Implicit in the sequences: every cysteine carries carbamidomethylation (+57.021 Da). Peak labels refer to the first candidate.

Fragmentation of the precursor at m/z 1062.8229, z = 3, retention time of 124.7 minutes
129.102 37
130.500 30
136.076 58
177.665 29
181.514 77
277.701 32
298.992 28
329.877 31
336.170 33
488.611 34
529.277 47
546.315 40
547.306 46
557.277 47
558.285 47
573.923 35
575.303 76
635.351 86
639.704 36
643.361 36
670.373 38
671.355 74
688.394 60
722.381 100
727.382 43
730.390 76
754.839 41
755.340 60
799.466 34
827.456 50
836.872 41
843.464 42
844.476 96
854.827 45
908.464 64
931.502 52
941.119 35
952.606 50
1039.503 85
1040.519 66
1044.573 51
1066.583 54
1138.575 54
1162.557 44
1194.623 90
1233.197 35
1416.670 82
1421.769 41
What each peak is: y6 (635.351); y7 (722.381); y8 (908.464); y9 (1039.503); y10 (1138.575); y12 (1416.670); b6 (730.390); b13^2 (754.839); internal PTH (336.170); imm(Y) (136.076); b13^2 13C (755.340)
Call: NNKPLYSFEDNADYVYDVMWSPTHPAL
Conf.: probable
Lower-ranked matches: n/a
Modifications: none
Formula: C146H204N34O45S
Bond coverage: 8 of 26
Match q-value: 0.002
Source protein: Cytoplasmic dynein 1 intermediate chain 2 (DYNC1I2, Q13409)
Species: Homo sapiens
Peptide ends: one end was not made by the enzyme

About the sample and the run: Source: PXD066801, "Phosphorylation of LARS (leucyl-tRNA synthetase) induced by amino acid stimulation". The analysed material came from Homo sapiens. Experimental condition: strain: HEK293T; material: cells; genotype: overexpression of FLAG-tagged LARS; extract: anti-FLAG affinity purification, in-gel digest of LARS band. Enzyme: trypsin. The data come from Orbitrap Eclipse.